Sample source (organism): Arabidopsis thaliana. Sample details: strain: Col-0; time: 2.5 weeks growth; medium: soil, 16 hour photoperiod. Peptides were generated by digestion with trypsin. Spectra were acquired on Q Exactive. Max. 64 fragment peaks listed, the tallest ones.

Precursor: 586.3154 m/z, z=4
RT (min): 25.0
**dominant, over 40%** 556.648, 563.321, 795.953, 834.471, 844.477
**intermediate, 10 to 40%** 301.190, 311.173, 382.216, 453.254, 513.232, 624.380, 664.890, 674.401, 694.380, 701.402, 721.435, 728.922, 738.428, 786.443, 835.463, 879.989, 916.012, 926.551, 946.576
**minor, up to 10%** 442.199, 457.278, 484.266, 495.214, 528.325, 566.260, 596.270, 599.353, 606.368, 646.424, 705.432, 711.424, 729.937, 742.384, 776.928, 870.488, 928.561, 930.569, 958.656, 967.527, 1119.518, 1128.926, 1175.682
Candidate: DSPAAAAAPDGATATKPKPP[+15.9949]PIGPK (long shot, 20%); DSPAAAAAPDGATATKPKPPP[+15.9949]IGPK (long shot, 20%)
Fragment ions, assuming the first: 301.190 y3; 311.173 internal PAAA; 442.199 b5; 495.214 b6-H2O; 513.232 b6; 563.321 y17 3+; 566.260 b7-H2O; 624.380 y6; 674.401 y13 2+; 701.402 y14-NH3 2+; 721.435 y7; 729.937 y15-NH3 2+; 738.428 y15 2+; 795.953 y16 2+; 835.463 y17-H2O 2+; 844.477 y17 2+; 879.989 y18 2+; 946.576 y9